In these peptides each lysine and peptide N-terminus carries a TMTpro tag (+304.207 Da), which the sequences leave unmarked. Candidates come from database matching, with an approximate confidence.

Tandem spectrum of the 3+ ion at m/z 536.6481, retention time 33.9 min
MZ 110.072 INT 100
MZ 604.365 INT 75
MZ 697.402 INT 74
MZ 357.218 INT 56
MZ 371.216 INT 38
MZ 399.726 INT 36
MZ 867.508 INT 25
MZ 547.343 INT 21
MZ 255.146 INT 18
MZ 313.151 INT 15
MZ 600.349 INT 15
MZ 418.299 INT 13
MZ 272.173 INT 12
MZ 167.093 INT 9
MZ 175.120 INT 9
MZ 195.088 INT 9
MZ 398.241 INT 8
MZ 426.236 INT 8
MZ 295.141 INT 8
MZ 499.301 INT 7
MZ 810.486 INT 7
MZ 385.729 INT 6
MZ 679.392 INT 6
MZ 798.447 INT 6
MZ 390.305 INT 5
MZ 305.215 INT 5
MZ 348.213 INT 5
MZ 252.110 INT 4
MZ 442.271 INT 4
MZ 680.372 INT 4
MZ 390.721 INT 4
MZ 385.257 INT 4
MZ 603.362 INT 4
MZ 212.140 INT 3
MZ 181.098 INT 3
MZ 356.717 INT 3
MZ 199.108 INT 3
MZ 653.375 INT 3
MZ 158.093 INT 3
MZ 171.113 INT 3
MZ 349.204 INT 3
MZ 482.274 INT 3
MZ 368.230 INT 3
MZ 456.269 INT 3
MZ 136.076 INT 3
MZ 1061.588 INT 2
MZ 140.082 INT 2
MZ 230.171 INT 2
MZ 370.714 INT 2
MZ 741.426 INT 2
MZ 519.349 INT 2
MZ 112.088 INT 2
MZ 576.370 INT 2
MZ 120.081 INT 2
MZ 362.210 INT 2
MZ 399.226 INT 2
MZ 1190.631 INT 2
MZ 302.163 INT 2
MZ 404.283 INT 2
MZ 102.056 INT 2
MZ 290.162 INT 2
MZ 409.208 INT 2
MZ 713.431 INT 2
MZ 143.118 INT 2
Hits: {"LEGHGLPTNLPR": "near certain, 99%"}
Modifications: only the fixed ones | Matched intensity: 84% | Backbone bonds with an ion: 11 of 11 | Protein: EH domain-containing protein 2 (Ehd2, Q8BH64) | Observed mass: 1606.922 Da
Assigned peaks:
MZ 110.072 INT 100 <immonium H>
MZ 604.365 INT 75 <b3+>
MZ 697.402 INT 74 <y6+>
MZ 357.218 INT 56 <?>
MZ 371.216 INT 38 <b4++>
MZ 399.726 INT 36 <b5++>
MZ 867.508 INT 25 <y8+>
MZ 547.343 INT 21 <b2+>
MZ 255.146 INT 18 <y2-NH3+>
MZ 313.151 INT 15 <internal PTN>
MZ 600.349 INT 15 <y5+>
MZ 418.299 INT 13 <b1+>
MZ 272.173 INT 12 <y2+>
MZ 167.093 INT 9 <internal GH-CO>
MZ 175.120 INT 9 <y1+>
MZ 195.088 INT 9 <internal GH>
MZ 398.241 INT 8 <?>
MZ 426.236 INT 8 <internal LPTN>
MZ 295.141 INT 8 <internal PTN-H2O>
MZ 499.301 INT 7 <y4+>
MZ 810.486 INT 7 <y7+>
MZ 385.729 INT 6 <?>
MZ 679.392 INT 6 <y6-H2O+>
MZ 798.447 INT 6 <b5+>
MZ 390.305 INT 5 <a1+>
MZ 305.215 INT 5 <cleaved tag>
MZ 348.213 INT 5 <?>
MZ 252.110 INT 4 <internal GHG>
MZ 442.271 INT 4 <?>
MZ 680.372 INT 4 <y6-NH3+>
MZ 390.721 INT 4 <b5-H2O++>
MZ 385.257 INT 4 <y3+>
MZ 603.362 INT 4 <?>
MZ 212.140 INT 3 <?>
MZ 181.098 INT 3 <internal PT-H2O>
MZ 356.717 INT 3 <?>
MZ 199.108 INT 3 <internal PT>
MZ 653.375 INT 3 <?>
MZ 158.093 INT 3 <y1-NH3+>
MZ 171.113 INT 3 <internal GL>
MZ 349.204 INT 3 <y6++>
MZ 482.274 INT 3 <y4-NH3+>
MZ 368.230 INT 3 <y3-NH3+>
MZ 456.269 INT 3 <b6++>
MZ 136.076 INT 3 <?>
MZ 1061.588 INT 2 <y10+>
MZ 140.082 INT 2 <?>
MZ 230.171 INT 2 <?>
MZ 370.714 INT 2 <?>
MZ 741.426 INT 2 <b4+>
MZ 519.349 INT 2 <a2+>
MZ 112.088 INT 2 <immonium R-NH3>
MZ 576.370 INT 2 <a3+>
MZ 120.081 INT 2 <?>
MZ 362.210 INT 2 <b4-H2O++>
MZ 399.226 INT 2 <?>
MZ 1190.631 INT 2 <y11+>
MZ 302.163 INT 2 <?>
MZ 404.283 INT 2 <?>
MZ 102.056 INT 2 <immonium E>
MZ 290.162 INT 2 <?>
MZ 409.208 INT 2 <?>
MZ 713.431 INT 2 <a4+>
MZ 143.118 INT 2 <internal GL-CO>

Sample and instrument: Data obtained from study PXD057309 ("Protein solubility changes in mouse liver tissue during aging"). Sample origin: Mus musculus. The sample: run type: fraction series; material: liver; fraction: 40. Cleavage enzyme: trypsin. The instrument was Orbitrap Exploris 480, and the fragmentation method was HCD.